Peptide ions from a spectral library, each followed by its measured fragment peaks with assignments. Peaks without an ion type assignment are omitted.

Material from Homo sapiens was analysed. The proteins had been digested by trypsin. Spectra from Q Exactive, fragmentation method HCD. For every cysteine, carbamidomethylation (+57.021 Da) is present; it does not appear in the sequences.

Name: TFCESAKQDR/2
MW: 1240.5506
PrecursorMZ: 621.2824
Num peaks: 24
120.081 89 F immonium
133.043 235 C(cam) immonium
175.119 325 y1
221.128 949 a2
249.123 230 b2
262.085 48 int CE-CO
290.080 103 int CE
290.145 53 y2
308.106 42 int FC
377.111 44 int CES
409.154 70 b3
418.205 96 y3
488.218 59 y8-H2O^2
488.711 61 y8-NH3^2
497.223 622 y8^2
546.296 106 y4
570.758 243 y9^2
617.335 186 y5
704.366 532 y6
815.398 75 y7-H2O
833.409 484 y7
975.427 41 y8-H2O
976.411 89 y8-NH3
993.439 999 y8
Reliability: 99%

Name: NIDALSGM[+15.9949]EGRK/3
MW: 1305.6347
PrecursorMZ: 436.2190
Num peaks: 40
102.055 78 E immonium
129.102 498 y1-H2O
130.086 119 y1-NH3
147.113 160 y1
200.139 999 a2
211.107 39 b2-NH3
228.134 92 b2
240.134 138 int LSG-H2O
254.149 27 int ALS-H2O
258.144 123 int LSG
272.160 33 int ALS
286.660 29 y5-CH4SO^2
300.155 138 int IDA
315.171 59 y6-CH4SO^2
318.660 36 y5^2
347.170 100 y6^2
358.687 226 y7-CH4SO^2
360.235 129 y3
381.681 49 y7-H2O^2
387.187 35 int DALS
390.686 313 y7^2
415.229 103 y8-CH4SO^2
438.223 28 y8-H2O^2
447.228 183 y8^2
450.748 64 y9-CH4SO^2
482.747 107 y9^2
489.276 200 y4
508.261 158 y10-CH4SO^2
531.256 45 y10-H2O^2
540.260 148 y10^2
572.314 58 y5-CH4SO
629.335 235 y6-CH4SO
636.312 44 y5
693.334 272 y6
716.366 570 y7-CH4SO
762.354 57 y7-H2O
763.346 36 y7-NH3
780.364 602 y7
829.449 98 y8-CH4SO
893.448 79 y8
Reliability: 99%

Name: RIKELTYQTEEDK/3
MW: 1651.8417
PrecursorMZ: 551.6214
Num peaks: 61
101.071 154 Q immonium
102.055 153 E immonium
129.102 999 y1-H2O
130.086 211 y1-NH3
136.076 876 Y immonium
147.113 361 y1
187.144 44 int LT-CO
197.128 54 int LT-H2O
212.103 67 int QT-H2O
213.087 49 int TE-H2O
215.139 109 int LT
230.113 65 int QT
231.098 96 int TE
237.123 232 int TY-CO
241.081 46 int EE-H2O
243.133 54 int EL
244.129 60 y2-H2O
247.107 48 int TY-H2O
255.163 145 b4-H2O^2
259.092 47 int EE
262.140 425 y2
264.168 95 b4^2
265.118 50 int TY
270.192 77 b2
292.129 125 int YQ
320.711 155 b5^2
342.129 52 int TEE-H2O
360.140 47 int TEE
362.229 234 b6-H2O^2
366.163 49 y6-H2O^2
371.233 113 b6^2
373.172 170 y3-H2O
391.182 183 y3
398.286 163 b3
443.761 124 b7-H2O^2
452.766 53 b7^2
475.166 60 int TEED
499.332 79 a4
502.213 117 y4-H2O
509.319 67 b4-H2O
520.225 191 y4
527.329 319 b4
545.617 119 precursor-H2O^3
545.949 151 precursor-NH3^3
558.313 59 b9-H2O^2
612.418 148 a5
621.272 795 y5
640.413 209 b5
713.467 78 a6
723.449 262 b6-H2O
731.318 162 y6-H2O
732.303 509 y6-NH3
741.459 190 b6
749.326 381 y6
753.875 51 b12^2
876.533 90 a7
894.380 60 y7-H2O
904.524 126 b7
912.392 517 y7
1013.441 235 y8
1032.578 85 b8
Reliability: 99%